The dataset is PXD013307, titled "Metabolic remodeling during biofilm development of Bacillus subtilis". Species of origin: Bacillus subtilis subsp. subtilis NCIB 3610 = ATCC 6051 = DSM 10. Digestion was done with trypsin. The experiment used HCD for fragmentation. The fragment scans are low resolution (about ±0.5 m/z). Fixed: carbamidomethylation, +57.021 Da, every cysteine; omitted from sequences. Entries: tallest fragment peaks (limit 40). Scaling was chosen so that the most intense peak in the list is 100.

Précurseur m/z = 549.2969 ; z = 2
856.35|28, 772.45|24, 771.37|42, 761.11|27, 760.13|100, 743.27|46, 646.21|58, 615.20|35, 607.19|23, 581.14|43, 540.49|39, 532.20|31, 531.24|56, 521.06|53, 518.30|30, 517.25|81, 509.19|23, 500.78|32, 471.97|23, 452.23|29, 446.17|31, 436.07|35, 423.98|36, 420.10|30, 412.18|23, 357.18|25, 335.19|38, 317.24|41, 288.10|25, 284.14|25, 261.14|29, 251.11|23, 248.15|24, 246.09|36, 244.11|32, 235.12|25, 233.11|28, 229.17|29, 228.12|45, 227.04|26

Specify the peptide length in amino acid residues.
The peptide is 10 residues long.

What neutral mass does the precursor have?
M = (m/z − 1.00728) × 2 = 1096.579 Da.

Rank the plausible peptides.
* [Gln->pyro-Glu]-QILNEAEAVK (prob. 0.99)

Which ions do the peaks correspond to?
[(228.12, "y2-H2O"), (246.09, "y2"), (317.24, "y3"), (446.17, "y4"), (452.23, "b4"), (517.25, "y5"), (518.30, "y5 M+1"), (540.49, "precursor-H2O++"), (581.14, "b5"), (646.21, "y6"), (760.13, "y7"), (761.11, "y7 M+1"), (856.35, "y8-NH3")]

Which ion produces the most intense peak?
At m/z 760.13: y7, corresponding to the last 7 residues (NEAEAVK), charge 1+.